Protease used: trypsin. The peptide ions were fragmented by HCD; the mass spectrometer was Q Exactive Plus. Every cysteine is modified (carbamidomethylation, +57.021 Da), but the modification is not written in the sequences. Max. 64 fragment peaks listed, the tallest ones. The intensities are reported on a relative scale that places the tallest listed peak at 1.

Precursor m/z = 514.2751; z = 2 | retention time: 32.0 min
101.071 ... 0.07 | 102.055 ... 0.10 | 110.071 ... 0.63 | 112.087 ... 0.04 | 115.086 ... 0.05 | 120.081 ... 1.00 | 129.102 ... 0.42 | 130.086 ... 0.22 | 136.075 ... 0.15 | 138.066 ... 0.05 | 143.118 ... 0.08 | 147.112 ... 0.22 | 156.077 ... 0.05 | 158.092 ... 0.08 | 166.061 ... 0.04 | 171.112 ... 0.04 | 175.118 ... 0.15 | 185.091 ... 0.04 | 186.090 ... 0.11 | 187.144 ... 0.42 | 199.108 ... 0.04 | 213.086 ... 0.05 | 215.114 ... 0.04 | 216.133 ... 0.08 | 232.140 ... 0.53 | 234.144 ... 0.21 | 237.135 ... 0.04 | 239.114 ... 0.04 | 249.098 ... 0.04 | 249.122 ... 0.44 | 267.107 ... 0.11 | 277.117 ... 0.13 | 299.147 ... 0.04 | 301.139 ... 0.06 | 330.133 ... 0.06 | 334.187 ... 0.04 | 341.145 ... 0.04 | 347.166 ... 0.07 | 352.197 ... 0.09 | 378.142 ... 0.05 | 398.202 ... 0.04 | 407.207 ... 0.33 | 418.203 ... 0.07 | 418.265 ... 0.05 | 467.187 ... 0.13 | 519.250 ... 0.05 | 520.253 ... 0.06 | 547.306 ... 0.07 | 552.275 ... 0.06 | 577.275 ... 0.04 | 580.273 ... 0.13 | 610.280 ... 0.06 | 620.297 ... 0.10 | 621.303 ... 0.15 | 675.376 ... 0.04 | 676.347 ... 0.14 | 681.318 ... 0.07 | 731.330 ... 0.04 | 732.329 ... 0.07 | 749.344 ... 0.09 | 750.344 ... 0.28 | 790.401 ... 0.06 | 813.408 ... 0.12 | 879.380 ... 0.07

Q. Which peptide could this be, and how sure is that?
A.
1) TLHEEALSK, probability 99%

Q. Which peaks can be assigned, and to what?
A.
147.11 y1
234.14 y2
418.27 y4
547.31 y5
676.35 y6
813.41 y7
407.21 y7++
352.20 b3
610.28 b5
681.32 b6
129.10 y1-H2O
130.09 y1-NH3
216.13 y2-H2O
398.20 y7-H2O++
334.19 b3-H2O
187.14 a2
467.19 internal HEEA
102.06 E immonium
110.07 H immonium

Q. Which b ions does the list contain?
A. b3, b5 and b6.

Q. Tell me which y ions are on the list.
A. y1, y2, y4, y5, y6 and y7.

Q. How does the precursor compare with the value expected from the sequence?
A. m/z calculated: 514.2746. Resulting error: +1.0 ppm.